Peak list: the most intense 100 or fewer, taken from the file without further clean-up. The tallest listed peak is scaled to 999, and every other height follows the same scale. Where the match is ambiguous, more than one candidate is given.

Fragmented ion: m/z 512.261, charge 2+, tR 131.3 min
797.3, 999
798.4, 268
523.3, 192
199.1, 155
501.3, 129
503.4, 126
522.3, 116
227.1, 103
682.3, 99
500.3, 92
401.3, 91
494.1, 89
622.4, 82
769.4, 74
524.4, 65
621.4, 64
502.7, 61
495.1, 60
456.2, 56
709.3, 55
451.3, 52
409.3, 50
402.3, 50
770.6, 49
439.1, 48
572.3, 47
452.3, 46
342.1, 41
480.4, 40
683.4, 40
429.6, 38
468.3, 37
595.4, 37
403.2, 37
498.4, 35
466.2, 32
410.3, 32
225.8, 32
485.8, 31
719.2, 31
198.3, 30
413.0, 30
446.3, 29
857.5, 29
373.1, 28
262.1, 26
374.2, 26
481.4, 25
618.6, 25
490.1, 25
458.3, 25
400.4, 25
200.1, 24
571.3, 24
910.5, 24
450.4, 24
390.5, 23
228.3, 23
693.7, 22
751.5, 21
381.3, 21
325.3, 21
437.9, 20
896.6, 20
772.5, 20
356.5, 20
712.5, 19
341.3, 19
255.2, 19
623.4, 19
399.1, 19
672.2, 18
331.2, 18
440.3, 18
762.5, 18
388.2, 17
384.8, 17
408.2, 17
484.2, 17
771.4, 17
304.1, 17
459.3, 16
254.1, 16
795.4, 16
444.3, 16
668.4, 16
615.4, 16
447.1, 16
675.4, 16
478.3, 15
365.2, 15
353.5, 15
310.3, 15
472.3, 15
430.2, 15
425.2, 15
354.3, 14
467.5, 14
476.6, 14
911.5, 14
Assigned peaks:
262.1	y(2) +DK
409.3	y(3) +F
595.4	y(4) +W
682.3	y(5) +S
797.3	y(6) +D
910.5	y(7) +L
227.1	b(2) +LL
199.1	a(2)
401.3	a(4)
503.4	p-H2O++
683.4	y(5) iso1
798.4	y(6) iso1
911.5	y(7) iso1
Rank 1: LLDSWFDK (98%)
Modifications: none | Calculated mass: 1022.5073 Da | Share of listed intensity explained: 41% | Cleavages seen: 6 of 7 | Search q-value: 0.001 | Observed mass: 1022.507 Da | Peptide ends: one end was not made by the enzyme | Order taken from the database: D7-K8

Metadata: Conditions of this sample: organism: Bacillus subtilis; strain: 168 trp+; material: cells; extract: Arg-C digest; method: LTQ Orbitrap Elite, CID. Spectra were acquired by CID fragmentation. Fragment tolerance: 0.5 m/z.